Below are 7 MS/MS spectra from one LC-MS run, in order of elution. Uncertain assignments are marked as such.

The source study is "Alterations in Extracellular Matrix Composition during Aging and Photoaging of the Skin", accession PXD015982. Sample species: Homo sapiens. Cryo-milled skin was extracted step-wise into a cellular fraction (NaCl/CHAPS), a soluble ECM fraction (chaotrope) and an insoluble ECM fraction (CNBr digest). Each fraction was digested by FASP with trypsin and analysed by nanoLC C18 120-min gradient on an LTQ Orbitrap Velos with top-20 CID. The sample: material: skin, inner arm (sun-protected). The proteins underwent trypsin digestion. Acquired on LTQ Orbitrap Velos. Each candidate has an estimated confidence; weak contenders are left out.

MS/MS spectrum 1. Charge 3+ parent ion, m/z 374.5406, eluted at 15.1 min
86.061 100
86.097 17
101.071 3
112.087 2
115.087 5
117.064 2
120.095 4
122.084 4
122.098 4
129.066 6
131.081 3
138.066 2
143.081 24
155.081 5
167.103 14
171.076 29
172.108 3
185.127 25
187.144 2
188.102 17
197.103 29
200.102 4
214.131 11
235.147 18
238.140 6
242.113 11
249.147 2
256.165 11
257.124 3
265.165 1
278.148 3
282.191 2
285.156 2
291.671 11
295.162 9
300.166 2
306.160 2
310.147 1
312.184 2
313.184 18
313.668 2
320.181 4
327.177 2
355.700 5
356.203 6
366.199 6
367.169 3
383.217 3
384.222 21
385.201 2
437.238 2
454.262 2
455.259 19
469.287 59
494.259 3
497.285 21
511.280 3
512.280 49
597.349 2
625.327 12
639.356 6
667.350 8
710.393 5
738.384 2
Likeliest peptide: not identified

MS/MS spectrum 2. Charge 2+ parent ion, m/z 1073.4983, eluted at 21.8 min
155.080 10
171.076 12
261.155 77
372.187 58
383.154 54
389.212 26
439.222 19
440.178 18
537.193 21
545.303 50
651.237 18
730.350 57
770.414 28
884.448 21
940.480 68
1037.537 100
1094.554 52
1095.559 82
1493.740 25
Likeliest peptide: GAP[Oxidation]GPDGNNGAQGPP[Oxidation]GPQGVQGGK (30%)
Explained peaks:
155.080 10 GP internal
171.076 12 P[Oxidation]G internal
261.155 77 y3
372.187 58 y4-NH3
383.154 54 P[Oxidation]GPD internal
389.212 26 y4
439.222 19 ?
440.178 18 P[Oxidation]GPDG internal
537.193 21 ?
545.303 50 y6
651.237 18 ?
730.350 57 ?
770.414 28 y8
884.448 21 ?
940.480 68 y10
1037.537 100 y11
1094.554 52 y12
1095.559 82 ?
1493.740 25 ?

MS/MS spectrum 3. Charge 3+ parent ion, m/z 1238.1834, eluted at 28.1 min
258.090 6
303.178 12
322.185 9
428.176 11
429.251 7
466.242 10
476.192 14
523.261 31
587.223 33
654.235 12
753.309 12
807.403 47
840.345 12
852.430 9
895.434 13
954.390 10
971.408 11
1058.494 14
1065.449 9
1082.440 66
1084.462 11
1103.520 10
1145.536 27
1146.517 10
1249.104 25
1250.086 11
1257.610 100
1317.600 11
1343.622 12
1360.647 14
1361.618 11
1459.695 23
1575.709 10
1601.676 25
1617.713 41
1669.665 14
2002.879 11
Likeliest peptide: GGQGHGC[Carbamidomethyl]VSGGQPSGC[Carbamidomethyl]GQPESNPC[Carbamidomethyl]SQSYSQR[Deamidated]GYGAR (90%)
Species: Homo sapiens
Explained peaks:
258.090 6 PC[Carbamidomethyl] internal
303.178 12 y3
322.185 9 ?
428.176 11 PESN internal
429.251 7 ?
466.242 10 y4
476.192 14 b6-H2O
523.261 31 y5
587.223 33 PSGC[Carbamidomethyl]GQ internal
654.235 12 b7
753.309 12 b8
807.403 47 ?
840.345 12 b9
852.430 9 ?
895.434 13 y8
954.390 10 b11
971.408 11 ?
1058.494 14 y9
1065.449 9 ?
1082.440 66 b12
1084.462 11 ?
1103.520 10 ?
1145.536 27 y10
1146.517 10 ?
1249.104 25 ?
1250.086 11 ?
1257.610 100 ?
1317.600 11 ?
1343.622 12 y12-NH3
1360.647 14 y12
1361.618 11 ?
1459.695 23 ?
1575.709 10 ?
1601.676 25 y30-NH3++
1617.713 41 y14
1669.665 14 ?
2002.879 11 ?

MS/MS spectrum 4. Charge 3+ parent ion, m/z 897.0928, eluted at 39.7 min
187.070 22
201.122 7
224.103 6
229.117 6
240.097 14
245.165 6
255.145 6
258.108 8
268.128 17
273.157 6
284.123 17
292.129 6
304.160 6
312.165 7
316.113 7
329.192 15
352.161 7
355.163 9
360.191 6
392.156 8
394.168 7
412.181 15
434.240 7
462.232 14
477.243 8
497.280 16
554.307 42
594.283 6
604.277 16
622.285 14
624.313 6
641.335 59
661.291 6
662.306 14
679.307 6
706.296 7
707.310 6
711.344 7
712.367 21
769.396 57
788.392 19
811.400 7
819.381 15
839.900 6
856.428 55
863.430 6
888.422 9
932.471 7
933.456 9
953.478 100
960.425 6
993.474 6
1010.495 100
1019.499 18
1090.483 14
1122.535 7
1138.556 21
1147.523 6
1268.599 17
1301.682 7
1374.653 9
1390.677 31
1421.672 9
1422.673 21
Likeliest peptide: GFSGLQGPP[Oxidation]GPP[Oxidation]GSPGEQGPSGASGPAGPR (65%)
Explained peaks:
187.070 22 GE internal
201.122 7 ?
224.103 6 ?
229.117 6 ?
240.097 14 EQ-H2O internal
245.165 6 ?
255.145 6 y2-NH3
258.108 8 EQ internal
268.128 17 GPP[Oxidation] internal
273.157 6 ?
284.123 17 PGE internal
292.129 6 b3
304.160 6 ?
312.165 7 y3-NH3
316.113 7 ?
329.192 15 y3
352.161 7 ?
355.163 9 PP[Oxidation]GS internal
360.191 6 ?
392.156 8 ?
394.168 7 ?
412.181 15 PGEQ internal
434.240 7 a5
462.232 14 b5
477.243 8 y11++
497.280 16 y5
554.307 42 y6
594.283 6 ?
604.277 16 ?
622.285 14 ?
624.313 6 y7-NH3
641.335 59 y7
661.291 6 ?
662.306 14 ?
679.307 6 ?
706.296 7 ?
707.310 6 ?
711.344 7 y16++
712.367 21 y8
769.396 57 y9
788.392 19 ?
811.400 7 ?
819.381 15 ?
839.900 6 y19++
856.428 55 y10
863.430 6 ?
888.422 9 y20++
932.471 7 ?
933.456 9 ?
953.478 100 y11
960.425 6 ?
993.474 6 b11-H2O
1010.495 100 y12
1019.499 18 ?
1090.483 14 ?
1122.535 7 ?
1138.556 21 y13
1147.523 6 ?
1268.599 17 b14
1301.682 7 ?
1374.653 9 ?
1390.677 31 ?
1421.672 9 y16
1422.673 21 b16

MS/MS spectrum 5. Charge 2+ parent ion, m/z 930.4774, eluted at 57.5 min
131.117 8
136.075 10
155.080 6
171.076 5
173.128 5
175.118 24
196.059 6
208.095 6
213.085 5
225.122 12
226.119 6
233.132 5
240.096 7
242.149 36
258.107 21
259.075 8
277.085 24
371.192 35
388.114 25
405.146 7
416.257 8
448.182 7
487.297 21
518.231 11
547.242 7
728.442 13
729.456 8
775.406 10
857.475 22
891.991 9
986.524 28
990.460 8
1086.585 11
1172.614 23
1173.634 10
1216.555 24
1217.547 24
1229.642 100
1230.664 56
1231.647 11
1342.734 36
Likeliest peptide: IQEM[Oxidation]IGSVEEQLAQLR (99%)
Species: Homo sapiens
Explained peaks:
131.117 8 ?
136.075 10 ?
155.080 6 ?
171.076 5 ?
173.128 5 ?
175.118 24 y1
196.059 6 ?
208.095 6 ?
213.085 5 ?
225.122 12 b2-NH3
226.119 6 ?
233.132 5 ?
240.096 7 QE-H2O internal
242.149 36 b2
258.107 21 QE internal
259.075 8 EM[Oxidation]-H2O internal
277.085 24 EM[Oxidation] internal
371.192 35 b3
388.114 25 ?
405.146 7 QEM[Oxidation] internal
416.257 8 y3
448.182 7 ?
487.297 21 y4
518.231 11 b4
547.242 7 ?
728.442 13 y6
729.456 8 ?
775.406 10 ?
857.475 22 y7
891.991 9 ?
986.524 28 y8
990.460 8 ?
1086.585 11 ?
1172.614 23 y10
1173.634 10 ?
1216.555 24 ?
1217.547 24 ?
1229.642 100 y11
1230.664 56 ?
1231.647 11 ?
1342.734 36 y12

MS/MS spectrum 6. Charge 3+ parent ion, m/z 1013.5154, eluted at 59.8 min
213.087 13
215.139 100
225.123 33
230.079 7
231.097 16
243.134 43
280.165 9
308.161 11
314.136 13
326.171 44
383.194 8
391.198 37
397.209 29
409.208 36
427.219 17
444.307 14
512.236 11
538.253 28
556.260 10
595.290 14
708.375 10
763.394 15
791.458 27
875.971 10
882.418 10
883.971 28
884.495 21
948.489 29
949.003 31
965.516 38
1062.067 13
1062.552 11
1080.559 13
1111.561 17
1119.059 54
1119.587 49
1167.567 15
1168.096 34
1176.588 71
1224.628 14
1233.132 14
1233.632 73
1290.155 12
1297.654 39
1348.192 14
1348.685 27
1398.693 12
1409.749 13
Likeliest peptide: ELTTEIDNNIEQISSYK[Carbamidomethyl]SEITELRR (35%)
Explained peaks:
213.087 13 TE-H2O internal
215.139 100 a2
225.123 33 b2-H2O
230.079 7 DN internal
231.097 16 TE internal
243.134 43 b2
280.165 9 ?
308.161 11 ?
314.136 13 ?
326.171 44 b3-H2O
383.194 8 ?
391.198 37 ?
397.209 29 ?
409.208 36 ?
427.219 17 b4-H2O
444.307 14 y3
512.236 11 ?
538.253 28 ?
556.260 10 b5-H2O
595.290 14 ?
708.375 10 ?
763.394 15 y12++
791.458 27 ?
875.971 10 ?
882.418 10 ?
883.971 28 y14++
884.495 21 ?
948.489 29 y15++
949.003 31 ?
965.516 38 ?
1062.067 13 y17++
1062.552 11 ?
1080.559 13 ?
1111.561 17 ?
1119.059 54 y18++
1119.587 49 ?
1167.567 15 y19-H2O++
1168.096 34 y19-NH3++
1176.588 71 y19++
1224.628 14 y20-NH3++
1233.132 14 y20++
1233.632 73 ?
1290.155 12 ?
1297.654 39 y21++
1348.192 14 y22++
1348.685 27 y22++ 13C
1398.693 12 y23++
1409.749 13 ?

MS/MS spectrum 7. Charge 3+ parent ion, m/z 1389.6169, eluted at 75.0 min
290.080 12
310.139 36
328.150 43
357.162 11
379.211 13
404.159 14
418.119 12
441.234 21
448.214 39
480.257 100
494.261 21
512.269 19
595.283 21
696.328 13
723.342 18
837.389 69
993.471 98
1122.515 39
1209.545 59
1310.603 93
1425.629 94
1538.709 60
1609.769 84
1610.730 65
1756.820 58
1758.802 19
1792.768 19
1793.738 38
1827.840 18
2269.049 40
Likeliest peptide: DKC[Carbamidomethyl]PC[Carbamidomethyl]C[Carbamidomethyl]YGPLEC[Carbamidomethyl]PVFP[Oxidation]TELAFALDTSEGVNQDTFGR (10%); alternatively DKC[Carbamidomethyl]PC[Carbamidomethyl]C[Carbamidomethyl]YGP[Oxidation]LEC[Carbamidomethyl]PVFPTELAFALDTSEGVNQDTFGR (10%); alternatively DKC[Carbamidomethyl]PC[Carbamidomethyl]C[Carbamidomethyl]YGPLEC[Carbamidomethyl]P[Oxidation]VFPTELAFALDTSEGVNQDTFGR (10%); alternatively DKC[Carbamidomethyl]P[Oxidation]C[Carbamidomethyl]C[Carbamidomethyl]YGPLEC[Carbamidomethyl]PVFPTELAFALDTSEGVNQDTFGR (10%)
The peaks do not settle the modification site.
Explained peaks for the first candidate:
290.080 12 EC[Carbamidomethyl] internal
310.139 36 ?
328.150 43 ?
357.162 11 C[Carbamidomethyl]PV internal
379.211 13 y3
404.159 14 b3
418.119 12 C[Carbamidomethyl]PC[Carbamidomethyl] internal
441.234 21 ?
448.214 39 ?
480.257 100 y4
494.261 21 ?
512.269 19 ?
595.283 21 y5
696.328 13 ?
723.342 18 y6
837.389 69 y7
993.471 98 y9
1122.515 39 y10
1209.545 59 y11
1310.603 93 y12
1425.629 94 y13
1538.709 60 y14
1609.769 84 y15
1610.730 65 ?
1756.820 58 y16
1758.802 19 ?
1792.768 19 ?
1793.738 38 ?
1827.840 18 y17
2269.049 40 ?